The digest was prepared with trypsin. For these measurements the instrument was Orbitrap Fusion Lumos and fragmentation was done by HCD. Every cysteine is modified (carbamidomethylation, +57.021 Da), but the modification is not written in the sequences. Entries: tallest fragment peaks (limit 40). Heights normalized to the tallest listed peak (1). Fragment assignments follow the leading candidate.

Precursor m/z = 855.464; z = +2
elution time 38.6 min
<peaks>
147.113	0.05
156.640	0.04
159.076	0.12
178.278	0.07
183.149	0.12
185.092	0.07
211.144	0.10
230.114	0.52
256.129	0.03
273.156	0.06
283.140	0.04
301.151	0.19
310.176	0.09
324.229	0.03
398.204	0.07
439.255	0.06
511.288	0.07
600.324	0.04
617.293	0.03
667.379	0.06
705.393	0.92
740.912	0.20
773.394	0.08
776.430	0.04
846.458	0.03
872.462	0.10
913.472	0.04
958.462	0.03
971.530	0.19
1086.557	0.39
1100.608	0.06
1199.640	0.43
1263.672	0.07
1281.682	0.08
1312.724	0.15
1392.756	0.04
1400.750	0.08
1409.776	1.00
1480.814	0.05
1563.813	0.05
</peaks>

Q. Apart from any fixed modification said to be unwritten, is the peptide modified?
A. No modifications to list.

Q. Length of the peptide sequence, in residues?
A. 16 residues long.

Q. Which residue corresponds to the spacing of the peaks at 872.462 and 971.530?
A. The two peaks differ by 99.068; this matches valine (V), residue mass 99.068.

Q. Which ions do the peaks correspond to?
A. y1 +K at 147.113, y2 +Y at 310.176, y5 +SGY at 617.293, y6 +R at 773.394, y7 +V at 872.462, y8 +V at 971.530, y9 +D at 1086.557, y10 +I at 1199.640, y10(2+) at 600.324, y11 +I at 1312.724, y12 +P at 1409.776, y12(2+) at 705.393, y13 +A at 1480.814, y13(2+) at 740.912, y14(2+) +A at 776.430, b2 +TG at 159.076, b3 +A at 230.114, b4 +A at 301.151, b5 +P at 398.204, b6 +I at 511.288, b14 at 1400.750, b15 +Y at 1563.813, y12-17 at 1392.756, b4-18 at 283.140, a4 at 273.156, prec-18(2+) at 846.458, internal PI-28 at 183.149, internal PI at 211.144, internal PII at 324.229, internal PIID at 439.255

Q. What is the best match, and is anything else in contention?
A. TGAAPIIDVVRSGYYK
ID confidence: 99%
Lower-ranked matches: -

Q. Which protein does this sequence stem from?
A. Large ribosomal subunit protein uL15 (RPL27A, P46776, Homo sapiens), residues 95 to 110.